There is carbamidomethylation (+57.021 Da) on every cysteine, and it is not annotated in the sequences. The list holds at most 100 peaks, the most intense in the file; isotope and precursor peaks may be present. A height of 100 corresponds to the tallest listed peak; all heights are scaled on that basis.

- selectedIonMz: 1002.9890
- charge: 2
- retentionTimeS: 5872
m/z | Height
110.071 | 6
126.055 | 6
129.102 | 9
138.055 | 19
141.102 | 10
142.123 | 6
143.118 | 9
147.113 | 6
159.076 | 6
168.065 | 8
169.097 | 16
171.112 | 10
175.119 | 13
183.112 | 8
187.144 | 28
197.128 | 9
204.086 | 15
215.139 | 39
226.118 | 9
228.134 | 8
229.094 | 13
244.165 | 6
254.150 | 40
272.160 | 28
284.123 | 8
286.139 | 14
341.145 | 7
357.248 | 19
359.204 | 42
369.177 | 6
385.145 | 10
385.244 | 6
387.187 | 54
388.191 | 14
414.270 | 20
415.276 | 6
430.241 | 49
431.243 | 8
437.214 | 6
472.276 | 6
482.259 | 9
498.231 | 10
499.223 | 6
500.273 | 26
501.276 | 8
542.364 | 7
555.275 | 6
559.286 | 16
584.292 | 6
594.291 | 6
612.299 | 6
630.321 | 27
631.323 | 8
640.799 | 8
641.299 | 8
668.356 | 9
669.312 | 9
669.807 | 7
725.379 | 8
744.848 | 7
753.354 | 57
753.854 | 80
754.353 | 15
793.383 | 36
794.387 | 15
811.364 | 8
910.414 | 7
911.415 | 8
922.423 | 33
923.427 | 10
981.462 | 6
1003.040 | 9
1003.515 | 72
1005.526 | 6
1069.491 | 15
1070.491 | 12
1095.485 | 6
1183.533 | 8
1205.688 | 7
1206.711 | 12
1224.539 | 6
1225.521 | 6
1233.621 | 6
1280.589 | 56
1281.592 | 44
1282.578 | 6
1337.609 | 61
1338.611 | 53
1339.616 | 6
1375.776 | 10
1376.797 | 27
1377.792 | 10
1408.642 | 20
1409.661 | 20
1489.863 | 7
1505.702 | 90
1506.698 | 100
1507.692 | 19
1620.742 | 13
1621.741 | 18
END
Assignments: 175.119 = y1 +R, 359.204 = y3 +PS, 430.241 = y4 +A, 559.286 = y5 +E, 630.321 = y6 +A, 793.383 = y7 +Y, 922.423 = y8 +E, 1069.491 = y9 +F, 1183.533 = y10 +N, 1280.589 = y11 +P, 640.799 = y11 2+, 1337.609 = y12 +G, 669.312 = y12 2+, 1408.642 = y13 +A, 1505.702 = y14 +P, 753.354 = y14 2+, 1620.742 = y15 +D, 215.139 = b2 +IT, 272.160 = b3 +G, 385.244 = b4 +L, 500.273 = b5 +D, 668.356 = b7 +PA, 725.379 = b8 +G, 744.848 = y14-NH3 2+, 197.128 = b2-H2O, 254.150 = b3-H2O, 482.259 = b5-H2O, 187.144 = a2, 244.165 = a3, 357.248 = a4, 472.276 = a5, 141.102 = PA-CO internal, 143.118 = GL-CO internal, 159.076 = TG internal, 169.097 = PA internal, 171.112 = GL internal, 226.118 = PAG internal, 284.123 = DPA internal, 286.139 = GLD internal, 341.145 = DPAG internal, 369.177 = AEAP internal, 387.187 = TGLD internal, 437.214 = PAGPN internal, 388.191 = TGLD internal 13C, 431.243 = y4 13C, 501.276 = b5 13C, 631.323 = y6 13C, 641.299 = y11 2+ 13C, 753.854 = y14 2+ 13C, 754.353 = y14 2+ 13C2, 794.387 = y7 13C, 923.427 = y8 13C, 1070.491 = y9 13C, 1281.592 = y11 13C, 1338.611 = y12 13C, 1339.616 = y12 13C2, 1506.698 = y14 13C, 1507.692 = y14 13C2, 1621.741 = y15 13C
Top candidate: ITGLDPAGPNFEYAEAPSR
Estimated confidence: confident
Mods: none
Elemental formula: C89H133N23O30
Calculated mass: 2003.9589 Da
Mass error: +2.3 ppm
Matched intensity: 76%
Backbone bonds with an ion: 16 of 18
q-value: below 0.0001
Organism: Mus musculus
Neutral mass: 2003.963 Da
Order not fixed by the main ion series: I1-T2, P17-S18

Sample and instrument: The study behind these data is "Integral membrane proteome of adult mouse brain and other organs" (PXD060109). Sample organism: Mus musculus. Sample details: genotype: wild type; material: kidney; extract: integral membrane fraction (carbonate-extracted); time: adult. The proteins were cleaved with trypsin.